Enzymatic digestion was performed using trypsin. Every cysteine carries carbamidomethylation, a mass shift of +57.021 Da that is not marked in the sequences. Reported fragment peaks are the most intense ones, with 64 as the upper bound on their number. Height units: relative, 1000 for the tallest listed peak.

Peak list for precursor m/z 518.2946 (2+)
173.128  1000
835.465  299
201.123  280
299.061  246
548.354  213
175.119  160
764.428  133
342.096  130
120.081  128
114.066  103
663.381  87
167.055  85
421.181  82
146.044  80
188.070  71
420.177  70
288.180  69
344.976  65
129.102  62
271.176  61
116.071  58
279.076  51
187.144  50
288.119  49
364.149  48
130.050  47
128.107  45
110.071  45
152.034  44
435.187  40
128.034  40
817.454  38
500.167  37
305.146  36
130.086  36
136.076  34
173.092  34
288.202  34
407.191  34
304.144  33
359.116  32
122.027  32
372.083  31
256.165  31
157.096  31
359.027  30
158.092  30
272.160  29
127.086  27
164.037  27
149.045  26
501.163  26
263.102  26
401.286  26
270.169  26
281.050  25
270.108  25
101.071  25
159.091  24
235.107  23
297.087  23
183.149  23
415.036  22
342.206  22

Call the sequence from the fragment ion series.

The precursor has m/z 518.2946 and charge 2+, which gives a neutral mass of 1034.575 Da.

Starting from water plus a proton (19.018), the y series reads from the C-terminus:
y1 175.119: +156.101 = R
y2 288.202: +113.083 = L/I
y3 401.286: +113.084 = L/I
y4 548.354: +147.068 = F
y5 663.381: +115.027 = D
y6 764.428: +101.047 = T
y7 835.465: +71.037 = A
Going from the last y ion to the whole peptide (MH+): 200.12 = a mass that would fit L/I + S, or T + V

b-ion series, N-terminus onward, starting at 1.007 (a proton):
b2 201.123: +200.116 = a mass that would fit L/I + S, or T + V
b3 272.160: +71.037 = A

Putting the steps together: (200.116 Da)ATDFLLR. This is not a full sequence. L stands for leucine or isoleucine, which have the same mass.

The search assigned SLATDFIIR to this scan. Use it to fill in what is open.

Gap 200.116 -> SL (200.116)
The peptide's calculated mass is 1034.576 Da.

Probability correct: 0.99
Labelled peaks:
- 173.128: a(2)
- 835.465: y(7)
- 201.123: b(2)
- 548.354: y(4)
- 175.119: y(1)
- 764.428: y(6)
- 120.081: F immonium
- 663.381: y(5)
- 271.176: y(2)-NH3
- 288.119: int(ATD)
- 364.149: int(TDF)
- 435.187: int(ATDF)
- 817.454: y(7)-H2O
- 173.092: int(AT)
- 288.202: y(2)
- 158.092: y(1)-NH3
- 272.160: b(3)
- 263.102: int(DF)
- 401.286: y(3)
- 270.108: int(ATD-H2O)
- 235.107: int(DF-CO)